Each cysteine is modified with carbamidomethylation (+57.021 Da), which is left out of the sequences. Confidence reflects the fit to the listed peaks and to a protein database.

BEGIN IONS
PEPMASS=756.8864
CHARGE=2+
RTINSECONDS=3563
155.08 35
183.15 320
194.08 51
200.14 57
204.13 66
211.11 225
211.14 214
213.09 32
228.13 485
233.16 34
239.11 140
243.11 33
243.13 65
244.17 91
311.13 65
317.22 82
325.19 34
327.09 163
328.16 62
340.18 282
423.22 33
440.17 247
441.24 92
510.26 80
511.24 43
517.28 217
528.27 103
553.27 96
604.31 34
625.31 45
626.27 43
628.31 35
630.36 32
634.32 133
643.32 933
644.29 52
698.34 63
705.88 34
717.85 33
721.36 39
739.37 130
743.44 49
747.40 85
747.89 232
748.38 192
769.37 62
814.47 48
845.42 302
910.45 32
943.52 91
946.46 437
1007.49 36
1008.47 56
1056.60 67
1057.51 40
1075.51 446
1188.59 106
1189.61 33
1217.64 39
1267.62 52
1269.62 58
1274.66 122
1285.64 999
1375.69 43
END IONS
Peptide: VQPLETSPGSPCLK (confidence 99%)
Mods: only the fixed ones
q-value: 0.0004
Protein: Coiled-coil domain-containing protein 86 (Ccdc86, G3IE01)
Residues: 52-65
Precursor neutral mass: 1511.758 Da
Residues the ladder does not order: V1-Q2, S7-G9, P11-K14
Ion assignments:
155.08  internal-PG
183.15  internal-PL-CO
200.14  a2
211.11  b2-NH3
211.14  internal-PL
228.13  b2
243.13  internal-LE
325.19  b3
340.18  internal-PLE
441.24  internal-PLET
517.28  y4
528.27  internal-PLETS
604.31  y5
625.31  internal-PLETSP
634.32  y12-H2O++
643.32  y12++
698.34  y13-H2O++
747.89  precursor-H2O++
748.38  precursor-NH3++
845.42  y8
946.46  y9
1075.51  y10
1188.59  y11
1267.62  y12-H2O
1285.64  y12

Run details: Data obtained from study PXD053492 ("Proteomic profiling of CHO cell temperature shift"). The origin of the sample is Cricetulus griseus. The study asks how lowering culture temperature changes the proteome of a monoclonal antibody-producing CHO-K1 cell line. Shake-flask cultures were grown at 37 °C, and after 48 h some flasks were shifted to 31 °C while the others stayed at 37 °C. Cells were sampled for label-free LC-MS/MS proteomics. Sample details: strain: CHO-K1 (monoclonal antibody producing); material: cells; medium: SFM-II; treatment: temperature shift to 31 °C. Enzymatic digestion was performed using trypsin. Instrument: Orbitrap Eclipse (fragmentation by HCD).